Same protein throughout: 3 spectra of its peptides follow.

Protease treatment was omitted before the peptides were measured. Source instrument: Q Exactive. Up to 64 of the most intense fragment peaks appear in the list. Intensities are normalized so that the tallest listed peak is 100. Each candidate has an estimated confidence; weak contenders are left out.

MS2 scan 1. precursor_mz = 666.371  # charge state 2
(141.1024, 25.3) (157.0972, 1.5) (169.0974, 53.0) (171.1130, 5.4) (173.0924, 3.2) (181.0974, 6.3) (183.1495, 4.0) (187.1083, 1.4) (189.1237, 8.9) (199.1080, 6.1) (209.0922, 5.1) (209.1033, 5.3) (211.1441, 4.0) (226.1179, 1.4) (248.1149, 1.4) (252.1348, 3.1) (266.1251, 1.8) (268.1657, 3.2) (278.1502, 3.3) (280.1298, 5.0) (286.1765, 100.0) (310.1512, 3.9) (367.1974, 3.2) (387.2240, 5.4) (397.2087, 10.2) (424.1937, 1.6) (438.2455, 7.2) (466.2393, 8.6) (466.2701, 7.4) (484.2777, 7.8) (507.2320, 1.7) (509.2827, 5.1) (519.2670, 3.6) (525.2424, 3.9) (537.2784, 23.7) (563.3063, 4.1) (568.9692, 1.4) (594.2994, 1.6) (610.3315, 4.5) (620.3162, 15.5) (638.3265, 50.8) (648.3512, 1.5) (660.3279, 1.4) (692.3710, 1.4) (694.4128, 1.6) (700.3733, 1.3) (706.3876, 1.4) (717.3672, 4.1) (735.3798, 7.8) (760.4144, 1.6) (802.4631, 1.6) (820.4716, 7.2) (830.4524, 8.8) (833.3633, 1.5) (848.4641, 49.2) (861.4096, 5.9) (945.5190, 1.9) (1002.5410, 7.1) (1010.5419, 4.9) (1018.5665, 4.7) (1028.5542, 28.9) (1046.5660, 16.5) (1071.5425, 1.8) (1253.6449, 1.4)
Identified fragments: 189.1237 (y2); 286.1765 (y3); 387.2240 (y4); 484.2777 (y5); 694.4128 (y7); 466.2393 (b4); 537.2784 (b5); 638.3265 (b6); 735.3798 (b7); 848.4641 (b8); 945.5190 (b9); 1046.5660 (b10); 171.1130 (y2-H2O); 268.1657 (y3-H2O); 466.2701 (y5-H2O); 519.2670 (b5-H2O); 620.3162 (b6-H2O); 717.3672 (b7-H2O); 830.4524 (b8-H2O); 1028.5542 (b10-H2O); 563.3063 (b11-H2O^2); 438.2455 (a4); 509.2827 (a5); 610.3315 (a6); 820.4716 (a8); 1018.5665 (a10); 141.1024 (internal PA-CO); 169.0974 (internal PA); 173.0924 (internal AT); 181.0974 (internal TP-H2O); 183.1495 (internal PL-CO); 199.1080 (internal TP); 209.1033 (internal HA); 211.1441 (internal PL); 266.1251 (internal QH); 310.1512 (internal HAT); 367.1974 (internal PTPA); 424.1937 (internal SQHA)
Likeliest peptide: LSQHATPLPTPAV
Certainty: confident, 99%

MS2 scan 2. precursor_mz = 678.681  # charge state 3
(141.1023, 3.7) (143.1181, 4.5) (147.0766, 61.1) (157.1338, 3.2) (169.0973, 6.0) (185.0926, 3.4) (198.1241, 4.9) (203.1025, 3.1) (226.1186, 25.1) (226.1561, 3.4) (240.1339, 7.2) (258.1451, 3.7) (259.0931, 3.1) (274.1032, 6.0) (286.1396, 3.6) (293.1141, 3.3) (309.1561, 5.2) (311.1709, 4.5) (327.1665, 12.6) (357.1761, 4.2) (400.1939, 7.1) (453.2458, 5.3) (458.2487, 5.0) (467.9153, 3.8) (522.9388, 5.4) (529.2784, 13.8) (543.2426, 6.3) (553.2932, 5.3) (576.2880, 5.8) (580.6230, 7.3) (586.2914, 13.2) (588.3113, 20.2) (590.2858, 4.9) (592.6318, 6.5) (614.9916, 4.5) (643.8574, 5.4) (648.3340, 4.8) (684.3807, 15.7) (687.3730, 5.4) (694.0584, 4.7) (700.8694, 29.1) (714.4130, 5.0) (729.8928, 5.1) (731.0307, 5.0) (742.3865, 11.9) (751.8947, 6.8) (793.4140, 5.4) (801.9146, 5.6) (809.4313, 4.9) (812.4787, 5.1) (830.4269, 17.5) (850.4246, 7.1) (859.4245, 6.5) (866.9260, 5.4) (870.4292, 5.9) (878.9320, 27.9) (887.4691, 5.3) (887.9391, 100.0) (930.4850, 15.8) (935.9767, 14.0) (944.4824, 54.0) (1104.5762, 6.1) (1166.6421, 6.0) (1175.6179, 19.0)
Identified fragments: 147.0766 (y2); 859.4245 (y9); 400.1939 (b3); 684.3807 (b6); 812.4787 (b7); 1104.5762 (b9); 1175.6179 (b10); 588.3113 (b10^2); 700.8694 (b12^2); 801.9146 (b14^2); 887.9391 (b16^2); 944.4824 (b17^2); 887.4691 (y17-NH3^2); 742.3865 (b13-H2O^2); 850.4246 (b15-H2O^2); 878.9320 (b16-H2O^2); 935.9767 (b17-NH3^2); 141.1023 (internal AP-CO); 169.0973 (internal AP); 185.0926 (internal TT-H2O); 198.1241 (internal PQ-CO); 203.1025 (internal TT); 226.1186 (internal PQ); 274.1032 (internal TDG); 286.1396 (internal DGL); 293.1141 (internal YE); 309.1561 (internal PQT-H2O); 327.1665 (internal PQT); 357.1761 (internal DGLA); 543.2426 (internal PQTTD)
Likeliest peptide: DQRKGVKYEAPQTTDGLAG
Certainty: confident, 98%

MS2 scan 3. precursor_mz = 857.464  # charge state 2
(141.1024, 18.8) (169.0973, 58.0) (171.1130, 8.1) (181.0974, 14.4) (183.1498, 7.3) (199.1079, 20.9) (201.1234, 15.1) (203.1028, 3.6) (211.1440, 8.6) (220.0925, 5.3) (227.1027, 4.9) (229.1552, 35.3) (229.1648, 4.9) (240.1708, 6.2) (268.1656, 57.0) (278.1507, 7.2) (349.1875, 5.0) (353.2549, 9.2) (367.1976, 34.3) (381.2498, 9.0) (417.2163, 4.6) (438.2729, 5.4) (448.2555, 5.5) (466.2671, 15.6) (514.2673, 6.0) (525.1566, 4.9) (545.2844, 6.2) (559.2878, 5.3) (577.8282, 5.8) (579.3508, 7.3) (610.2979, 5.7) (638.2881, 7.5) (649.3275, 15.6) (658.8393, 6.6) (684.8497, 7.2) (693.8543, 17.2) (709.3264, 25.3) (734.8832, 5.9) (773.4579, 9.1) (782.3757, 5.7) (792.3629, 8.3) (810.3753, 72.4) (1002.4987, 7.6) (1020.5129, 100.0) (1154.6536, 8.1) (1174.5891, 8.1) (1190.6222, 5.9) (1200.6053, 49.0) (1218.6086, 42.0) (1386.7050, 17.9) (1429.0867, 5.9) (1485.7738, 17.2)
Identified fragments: 229.1552 (y2); 638.2881 (b6); 709.3264 (b7); 810.3753 (b8); 1020.5129 (b10); 559.2878 (b11^2); 1218.6086 (b12); 1386.7050 (b14); 693.8543 (b14^2); 1485.7738 (b15); 211.1440 (y2-H2O); 381.2498 (y4-H2O); 579.3508 (y6-H2O); 792.3629 (b8-H2O); 1002.4987 (b10-H2O); 1200.6053 (b12-H2O); 649.3275 (b13-H2O^2); 684.8497 (b14-H2O^2); 734.8832 (b15-NH3^2); 610.2979 (a6); 782.3757 (a8); 1190.6222 (a12); 141.1024 (internal PA-CO); 169.0973 (internal PA); 171.1130 (internal AV); 181.0974 (internal TP-H2O); 199.1079 (internal TP); 201.1234 (internal LS); 268.1656 (internal PAV); 367.1976 (internal PTPA); 466.2671 (internal PTPAV)
Likeliest peptide: GDLSQHATPLPTPAVLP
Certainty: confident, 99%

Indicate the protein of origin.
Target of Myb1 membrane trafficking protein (Tom1, O88746, Mus musculus).

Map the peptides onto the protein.
GDLSQHATPLPTPAVLP (189-205), LSQHATPLPTPAV (191-203), DQRKGVKYEAPQTTDGLAG (379-397).

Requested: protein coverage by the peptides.
7% (36 of 492 residues).